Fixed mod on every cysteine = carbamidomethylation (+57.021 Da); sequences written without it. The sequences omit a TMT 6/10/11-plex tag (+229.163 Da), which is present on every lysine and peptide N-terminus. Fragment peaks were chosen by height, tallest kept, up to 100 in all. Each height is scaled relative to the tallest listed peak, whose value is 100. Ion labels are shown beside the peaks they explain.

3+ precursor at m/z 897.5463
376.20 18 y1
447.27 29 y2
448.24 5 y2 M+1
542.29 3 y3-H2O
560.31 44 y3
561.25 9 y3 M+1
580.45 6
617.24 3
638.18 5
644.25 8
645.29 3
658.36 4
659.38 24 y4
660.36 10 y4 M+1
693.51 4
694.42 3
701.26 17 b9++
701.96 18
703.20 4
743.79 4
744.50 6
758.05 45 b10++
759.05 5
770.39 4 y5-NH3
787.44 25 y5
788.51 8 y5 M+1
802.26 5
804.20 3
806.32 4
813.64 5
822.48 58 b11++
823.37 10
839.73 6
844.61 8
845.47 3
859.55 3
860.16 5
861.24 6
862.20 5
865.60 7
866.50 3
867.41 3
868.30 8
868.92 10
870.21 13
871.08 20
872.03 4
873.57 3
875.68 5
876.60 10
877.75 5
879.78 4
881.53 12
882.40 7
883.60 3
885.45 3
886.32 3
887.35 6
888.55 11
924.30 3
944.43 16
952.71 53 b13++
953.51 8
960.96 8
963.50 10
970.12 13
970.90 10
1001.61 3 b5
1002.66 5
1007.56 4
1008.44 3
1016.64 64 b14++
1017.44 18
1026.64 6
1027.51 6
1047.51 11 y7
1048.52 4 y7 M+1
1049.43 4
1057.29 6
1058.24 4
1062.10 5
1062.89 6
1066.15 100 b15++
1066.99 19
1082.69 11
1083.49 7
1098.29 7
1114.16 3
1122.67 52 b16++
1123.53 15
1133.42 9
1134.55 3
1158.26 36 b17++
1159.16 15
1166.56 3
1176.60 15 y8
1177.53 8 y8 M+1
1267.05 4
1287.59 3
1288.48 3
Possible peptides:
  KLEATSAQNIEFLQVIAK: 0.99
Mods: only the fixed ones | Monoisotopic mass: 2689.5987 Da | Mass error: +6.8 ppm | Explained intensity: 55% | Bonds covered: 9 of 17 | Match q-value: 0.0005 | From protein: Outer dense fiber protein 2 (ODF2, Q5BJF6) | Location: 672-689 | Measured neutral mass: 2689.617 Da | Residues the ladder does not order: K1-T5, S6-N9, F12-L13

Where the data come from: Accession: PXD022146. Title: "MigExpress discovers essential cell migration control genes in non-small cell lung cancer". Sample species: Homo sapiens. The sample: material: cultured cells (cell lysate); medium: RPMI with 10% FBS. Cleaved with trypsin. MS instrument: Orbitrap Fusion Lumos | fragmentation: CID. The fragment scans are low resolution (about ±0.5 m/z).